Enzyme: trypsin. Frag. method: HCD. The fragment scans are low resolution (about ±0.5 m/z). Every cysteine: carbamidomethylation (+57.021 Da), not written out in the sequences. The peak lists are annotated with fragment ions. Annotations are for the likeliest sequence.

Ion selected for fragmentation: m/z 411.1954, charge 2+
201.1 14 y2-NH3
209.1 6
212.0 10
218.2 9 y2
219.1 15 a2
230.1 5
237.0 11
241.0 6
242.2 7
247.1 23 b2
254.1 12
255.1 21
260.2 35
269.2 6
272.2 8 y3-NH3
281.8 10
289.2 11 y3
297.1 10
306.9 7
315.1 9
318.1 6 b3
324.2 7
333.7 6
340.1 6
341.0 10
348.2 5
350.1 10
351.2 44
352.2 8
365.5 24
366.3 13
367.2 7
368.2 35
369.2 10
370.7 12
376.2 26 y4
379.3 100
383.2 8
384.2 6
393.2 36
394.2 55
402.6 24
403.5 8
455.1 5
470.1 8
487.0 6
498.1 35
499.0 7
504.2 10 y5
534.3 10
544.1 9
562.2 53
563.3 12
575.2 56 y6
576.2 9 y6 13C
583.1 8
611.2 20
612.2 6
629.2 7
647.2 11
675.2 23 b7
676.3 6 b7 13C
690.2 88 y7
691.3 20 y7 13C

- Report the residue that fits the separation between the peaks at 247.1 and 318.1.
  The gap amounts to 71.0; the matching residue is alanine (A) at residue mass 71.0.

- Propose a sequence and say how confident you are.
  MDAQSAAK
ID confidence: 0.99

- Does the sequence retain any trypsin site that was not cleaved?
  No, none.

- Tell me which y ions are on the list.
  y2, y3, y4, y5, y6 and y7.

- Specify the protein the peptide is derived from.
  Hydroxyethylthiazole kinase (thiM, P39593), residues 1 to 8.

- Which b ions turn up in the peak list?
  b2, b3 and b7.